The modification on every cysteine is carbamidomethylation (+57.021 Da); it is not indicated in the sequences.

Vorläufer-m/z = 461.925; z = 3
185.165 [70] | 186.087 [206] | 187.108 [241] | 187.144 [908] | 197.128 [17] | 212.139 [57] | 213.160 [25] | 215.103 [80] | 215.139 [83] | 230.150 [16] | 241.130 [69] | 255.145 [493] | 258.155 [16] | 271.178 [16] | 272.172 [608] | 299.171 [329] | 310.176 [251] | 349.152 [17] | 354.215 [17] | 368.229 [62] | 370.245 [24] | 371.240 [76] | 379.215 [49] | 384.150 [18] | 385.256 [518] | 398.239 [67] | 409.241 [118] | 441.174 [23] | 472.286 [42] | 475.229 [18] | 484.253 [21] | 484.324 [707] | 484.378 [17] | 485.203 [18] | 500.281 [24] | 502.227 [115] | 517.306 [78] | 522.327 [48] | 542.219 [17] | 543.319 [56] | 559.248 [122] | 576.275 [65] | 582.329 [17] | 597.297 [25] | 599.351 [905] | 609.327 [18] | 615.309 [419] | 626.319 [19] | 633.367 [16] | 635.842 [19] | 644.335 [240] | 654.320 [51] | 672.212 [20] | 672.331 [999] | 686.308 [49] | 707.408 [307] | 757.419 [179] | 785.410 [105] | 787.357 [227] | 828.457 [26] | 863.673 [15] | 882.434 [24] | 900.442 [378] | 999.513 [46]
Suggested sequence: ITREDGIDVLPR
Probability correct: 99%
Lower-ranked matches: nothing close
Monoisotopic mass: 1382.7518 Da; Intensity explained: 76%; Cleavages seen: 10 of 11; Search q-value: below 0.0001; From protein: I/6 autoantigen-like protein (LMXM_22_1460, E9AVX8); Neutral mass: 1382.753 Da; Order taken from the database: P11-R12
Fragment ions:
272.17 → y2
385.26 → y3
484.32 → y4
599.35 → y5
635.84 → y11++
215.14 → b2
371.24 → b3
500.28 → b4
615.31 → b5
672.33 → b6
785.41 → b7
900.44 → b8
999.51 → b9
255.15 → y2-NH3
368.23 → y3-NH3
582.33 → y5-NH3
197.13 → b2-H2O
354.22 → b3-NH3
597.30 → b5-H2O
654.32 → b6-H2O
882.43 → b8-H2O
187.14 → a2
472.29 → a4
644.34 → a6
757.42 → a7
185.17 → int VL-CO
187.11 → int DV-CO
213.16 → int VL
215.10 → int DV
258.16 → int TR
502.23 → int TRED

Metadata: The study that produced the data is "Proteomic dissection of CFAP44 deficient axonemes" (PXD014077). Source species: Leishmania mexicana MHOM/GT/2001/U1103. Sample details: strain: MHOM/GT/2001/U1103 Cas9 T7; material: flagellar skeletons (axonemes) of promastigotes; genotype: parental (Cas9 T7); extract: detergent- and salt-insoluble flagellar skeleton fraction. Digestion protease: trypsin. Acquired on Q Exactive with HCD.